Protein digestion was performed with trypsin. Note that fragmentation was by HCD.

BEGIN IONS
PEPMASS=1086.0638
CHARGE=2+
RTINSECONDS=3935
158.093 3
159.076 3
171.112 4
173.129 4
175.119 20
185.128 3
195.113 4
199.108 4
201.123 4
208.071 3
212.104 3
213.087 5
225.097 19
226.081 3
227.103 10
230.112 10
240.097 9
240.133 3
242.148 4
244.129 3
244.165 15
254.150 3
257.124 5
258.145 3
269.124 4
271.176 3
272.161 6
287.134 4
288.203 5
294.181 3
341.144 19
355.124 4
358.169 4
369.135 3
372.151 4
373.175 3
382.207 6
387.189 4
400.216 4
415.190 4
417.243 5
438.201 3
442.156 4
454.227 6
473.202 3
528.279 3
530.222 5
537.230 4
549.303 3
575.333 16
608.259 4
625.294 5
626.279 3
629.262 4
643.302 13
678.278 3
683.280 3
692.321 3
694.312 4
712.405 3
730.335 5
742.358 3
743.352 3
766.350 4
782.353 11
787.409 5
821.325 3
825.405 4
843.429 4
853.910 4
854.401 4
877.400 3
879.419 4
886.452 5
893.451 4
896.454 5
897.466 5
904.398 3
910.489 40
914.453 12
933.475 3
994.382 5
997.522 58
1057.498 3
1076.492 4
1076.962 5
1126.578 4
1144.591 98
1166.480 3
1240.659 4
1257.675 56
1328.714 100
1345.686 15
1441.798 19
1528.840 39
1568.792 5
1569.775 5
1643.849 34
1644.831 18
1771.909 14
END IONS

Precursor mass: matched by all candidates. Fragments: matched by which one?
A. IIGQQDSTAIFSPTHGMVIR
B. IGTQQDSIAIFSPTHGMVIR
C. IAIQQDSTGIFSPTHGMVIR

Best fit: B

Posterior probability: 99%
Fragment matches: {"1328.714": "y12", "1144.591": "y10", "997.522": "y9", "1257.675": "y11", "910.489": "y8", "1528.840": "y14", "1643.849": "y15", "175.119": "y1", "1441.798": "y13", "575.333": "y5", "244.165": "a3", "1771.909": "y16", "643.302": "b6", "914.453": "b9", "230.112": "internal-TQ", "382.207": "b4-H2O", "272.161": "b3", "257.124": "internal-QQ", "288.203": "y2", "730.335": "b7", "896.454": "b9-H2O", "625.294": "b6-H2O", "886.452": "y16 2+", "387.189": "internal-DSIA", "201.123": "internal-SI", "199.108": "internal-PT", "415.190": "internal-GTQQ", "843.429": "b8", "372.151": "internal-QQD", "400.216": "b4", "1240.659": "y11-NH3", "287.134": "internal-GTQ", "171.112": "b2", "825.405": "b8-H2O", "269.124": "internal-GTQ-H2O", "358.169": "internal-TQQ", "1126.578": "y10-H2O", "173.129": "internal-SI-CO", "185.128": "internal-IA", "254.150": "b3-H2O", "626.279": "b6-NH3", "473.202": "internal-TQQD", "271.176": "y2-NH3", "528.279": "b5", "212.104": "internal-TQ-H2O", "159.076": "internal-GT", "158.093": "y1-NH3"}